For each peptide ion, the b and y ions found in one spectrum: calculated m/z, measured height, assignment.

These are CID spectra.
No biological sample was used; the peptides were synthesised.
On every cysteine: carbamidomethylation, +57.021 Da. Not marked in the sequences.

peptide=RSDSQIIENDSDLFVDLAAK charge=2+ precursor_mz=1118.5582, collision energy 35
359.167 19 b3
402.271 29 y4
446.199 5 b4
517.298 25 y5
574.258 16 b5
579.773 3 b10 2+
597.306 2 y11 2+
616.366 18 y6
623.289 2 b11 2+
654.328 2 y12 2+
680.802 8 b12 2+
687.342 43 b6
737.344 13 b13 2+
763.435 19 y7
775.391 5 y14 2+
800.426 72 b7
810.879 16 b14 2+
860.413 9 b15 2+
876.519 70 y8
895.962 6 y16 2+
917.926 11 b16 2+
929.469 67 b8
939.478 3 y17 2+
974.468 10 b17 2+
991.546 8 y9
996.992 4 y18 2+
1009.987 6 b18 2+
1040.508 3 y19 2+
1043.512 32 b9
1045.505 13 b19 2+
1078.578 69 y10
1158.539 98 b10
1193.605 9 y11
1245.571 11 b11
1307.648 27 y12
1360.598 100 b12
1436.690 16 y13
1473.682 37 b13
1549.774 9 y14
1620.750 23 b14
1662.859 3 y15
1719.818 28 b15
1790.917 1 y16
1834.845 51 b16
1877.949 21 y17
1947.929 15 b17
1992.976 2 y18

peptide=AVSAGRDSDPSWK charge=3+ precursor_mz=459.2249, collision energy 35
147.113 1 y1
171.113 8 b2
258.145 1 b3
259.142 1 y4 2+
316.656 1 y5 2+
329.169 1 b7 2+
329.182 1 b4
333.192 1 y2
360.172 1 y6 2+
372.685 1 b8 2+
386.203 1 b5
420.224 1 y3
430.199 4 b9 2+
478.725 1 b10 2+
495.736 1 y8 2+
517.277 6 y4
522.241 1 b11 2+
524.246 5 y9 2+
559.765 4 y10 2+
603.281 100 y11 2+
615.281 1 b12 2+
632.304 1 y5
652.815 1 y12 2+
719.336 1 y6
744.363 1 b8
834.363 1 y7
859.390 1 b9

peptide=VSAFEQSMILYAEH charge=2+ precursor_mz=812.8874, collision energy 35
258.145 2 b3
285.119 4 y2
356.156 41 y3
405.213 7 b4
482.234 1 y8 2+
519.220 96 y4
534.256 11 b5
546.263 2 y9 2+
610.784 4 y10 2+
632.304 100 y5
662.314 19 b6
684.319 10 y11 2+
719.837 19 y12 2+
745.388 75 y6
749.346 10 b7
763.353 11 y13 2+
876.428 54 y7
880.387 17 b8
963.460 90 y8
993.471 36 b9
1091.519 63 y9
1106.555 44 b10
1220.562 56 y10
1269.618 34 b11
1340.656 4 b12
1367.630 16 y11
1438.667 6 y12
1469.698 6 b13
1525.699 1 y13

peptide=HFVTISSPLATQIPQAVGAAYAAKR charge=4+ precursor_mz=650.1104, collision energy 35
227.134 1 y6 3+
243.129 1 b4 2+
285.135 4 b2
303.214 1 y2
326.522 1 y10 3+
340.198 1 y6 2+
343.187 2 b6 2+
369.209 2 y11 3+
374.251 1 y3
375.716 1 y7 2+
384.203 2 b3
386.703 1 b7 2+
401.560 6 y12 3+
404.227 3 y8 2+
435.229 17 b8 2+
439.254 2 y13 3+
445.288 2 y4
453.761 1 y9 2+
481.940 2 y14 3+
485.251 4 b4
489.280 1 y10 2+
491.771 14 b9 2+
515.623 9 y15 3+
527.290 26 b10 2+
539.302 7 y16 3+
577.814 17 b11 2+
598.335 12 b5
601.836 43 y12 2+
608.352 3 y5
638.358 12 y19 3+
641.843 100 b12 2+
658.378 17 y13 2+
667.369 6 y20 3+
679.389 1 y6
685.367 6 b6
698.385 18 b13 2+
722.407 38 y14 2+
738.746 1 y22 3+
750.426 2 y7
771.769 1 y23 3+
772.931 64 y15 2+
807.447 4 y8
810.941 1 b15 2+
864.991 9 y17 2+
869.452 2 b8
895.994 2 b17 2+
906.516 1 y9
924.504 1 b18 2+
957.034 1 y19 2+
977.553 2 y10
982.536 12 b9
995.541 1 b20 2+
1000.550 1 y20 2+
1053.573 3 b10
1105.611 1 y11
1112.592 1 b22 2+
1154.620 1 b11
1202.664 1 y12
1212.158 1 b24 2+
1282.679 1 b12
1395.763 1 b13

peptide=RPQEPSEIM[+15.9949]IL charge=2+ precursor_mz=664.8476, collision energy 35
245.186 4 y2
254.161 1 b2
348.177 1 b6 2+
382.220 1 b3
392.221 4 y3
412.698 1 b7 2+
469.241 2 b8 2+
505.305 2 y4
511.262 7 b4
542.758 53 b9 2+
599.300 100 b10 2+
608.315 1 b5
634.348 1 y5
695.347 1 b6
721.380 1 y6
818.433 3 y7
824.390 4 b7
937.474 9 b8
947.475 1 y8
1075.534 1 y9
1084.509 15 b9
1197.593 1 b10

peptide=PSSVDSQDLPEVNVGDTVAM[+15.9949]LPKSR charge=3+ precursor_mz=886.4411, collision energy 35
262.151 1 y2
272.124 1 b3
371.193 2 b4
374.213 1 y6 2+
390.246 1 y3
409.731 2 y7 2+
459.266 2 y8 2+
486.219 12 b5
487.299 16 y4
509.789 2 y9 2+
567.303 2 y10 2+
573.251 2 b6
595.814 4 y11 2+
600.383 6 y5
645.348 1 y12 2+
701.310 5 b7
702.369 9 y13 2+
747.418 6 y6
751.903 9 y14 2+
816.337 18 b8
816.425 18 y15 2+
818.455 12 y7
864.951 100 y16 2+
917.524 4 y8
921.493 24 y17 2+
929.421 11 b9
979.007 23 y18 2+
1018.571 5 y9
1026.474 3 b10
1043.036 3 y19 2+
1086.552 35 y20 2+
1133.598 3 y10
1144.065 30 y21 2+
1155.516 3 b11
1190.620 9 y11
1193.600 8 y22 2+
1198.586 1 b23 2+
1254.585 4 b12
1289.688 2 y12
1368.628 2 b13
1403.731 1 y13
1467.696 2 b14
1502.800 1 y14
1524.718 1 b15
1631.842 1 y15
1639.745 1 b16
1728.895 1 y16
1839.861 1 b18
1841.979 1 y17
1910.898 1 b19

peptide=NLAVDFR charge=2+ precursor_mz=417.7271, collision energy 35
175.119 23 y1
228.134 53 b2
299.171 65 b3
304.164 9 y5 2+
322.187 27 y2
360.706 23 y6 2+
398.240 20 b4
437.214 28 y3
513.267 17 b5
536.283 100 y4
607.320 77 y5
660.335 6 b6
720.404 9 y6

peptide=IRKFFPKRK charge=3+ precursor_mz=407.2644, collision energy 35
147.113 3 y1
152.111 1 y2 2+
199.647 1 b3 2+
216.158 1 y3 2+
264.684 71 y4 2+
270.192 7 b2
273.182 10 b4 2+
303.214 11 y2
338.219 12 y5 2+
346.716 41 b5 2+
398.287 46 b3
431.309 20 y3
459.290 11 b7 2+
475.800 8 y7 2+
528.362 100 y4
537.340 18 b8 2+
545.356 18 b4
553.851 3 y8 2+
675.430 7 y5
692.424 29 b5
789.477 1 b6
822.498 2 y6
917.572 4 b7

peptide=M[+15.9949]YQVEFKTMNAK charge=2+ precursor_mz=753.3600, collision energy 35
218.150 2 y2
311.106 20 b2
332.193 12 y3
420.226 3 y7 2+
439.165 58 b3
463.233 18 y4
471.723 1 b7 2+
522.247 4 b8 2+
534.281 3 y9 2+
538.233 30 b4
564.281 61 y5
598.311 28 y10 2+
667.276 26 b5
680.307 19 b11 2+
692.376 38 y6
814.344 12 b6
839.444 76 y7
942.439 7 b7
968.487 100 y8
1043.487 7 b8
1067.555 78 y9
1174.527 11 b9
1195.614 23 y10
1288.570 10 b10
1358.677 5 y11
1359.607 15 b11

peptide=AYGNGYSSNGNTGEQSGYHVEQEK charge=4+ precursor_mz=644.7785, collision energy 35
235.108 29 b2
267.132 1 y4 2+
276.155 1 y2
292.129 6 b3
311.487 1 y7 3+
330.494 1 y8 3+
385.196 3 y6 2+
402.191 1 y10 3+
404.214 1 y3
406.172 16 b4
445.205 1 y11 3+
463.194 7 b5
464.213 3 y12 3+
495.238 4 y8 2+
497.895 4 y13 3+
533.257 3 y4
535.909 2 y14 3+
592.931 2 y16 3+
602.783 17 y10 2+
621.942 9 y17 3+
626.257 40 b6
650.952 2 y18 3+
667.305 10 y11 2+
695.815 53 y12 2+
705.307 2 y19 3+
713.289 14 b7
762.328 3 y21 3+
769.384 100 y6
800.321 2 b8
803.361 4 y14 2+
831.871 7 y15 2+
835.690 1 y23 3+
888.893 1 y16 2+
914.364 6 b9
971.385 2 b10
975.925 1 y18 2+
989.469 1 y8
1057.457 1 y19 2+
1076.501 2 y9
1085.428 8 b11
1085.967 8 y20 2+
1086.946 4 b21 2+
1186.476 1 b12